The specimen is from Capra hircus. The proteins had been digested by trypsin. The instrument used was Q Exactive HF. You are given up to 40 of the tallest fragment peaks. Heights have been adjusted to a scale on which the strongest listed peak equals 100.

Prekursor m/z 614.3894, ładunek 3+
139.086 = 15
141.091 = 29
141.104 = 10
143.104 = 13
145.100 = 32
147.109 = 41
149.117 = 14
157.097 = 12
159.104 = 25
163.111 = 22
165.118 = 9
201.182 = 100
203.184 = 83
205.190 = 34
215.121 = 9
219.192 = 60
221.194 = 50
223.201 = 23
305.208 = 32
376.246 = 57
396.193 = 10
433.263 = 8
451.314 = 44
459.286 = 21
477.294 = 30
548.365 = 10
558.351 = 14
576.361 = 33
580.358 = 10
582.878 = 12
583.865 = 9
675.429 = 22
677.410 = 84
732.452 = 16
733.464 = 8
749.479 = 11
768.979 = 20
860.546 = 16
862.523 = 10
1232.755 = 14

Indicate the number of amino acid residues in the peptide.
9 residues in total.

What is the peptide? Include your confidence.
* (itraq8)-ATVVGK(itraq8)PEK(itraq8), probability 0.99

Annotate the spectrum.
305.208 [tag ion]; 376.246 [b1]; 451.314 [y1]; 459.286 [b2-H2O]; 477.294 [b2]; 548.365 [a3]; 558.351 [b3-H2O]; 576.361 [b3]; 580.358 [y2]; 582.878 [b6++]; 583.865 [y5++]; 675.429 [b4]; 677.410 [y3]; 732.452 [b5]; 733.464 [y8++]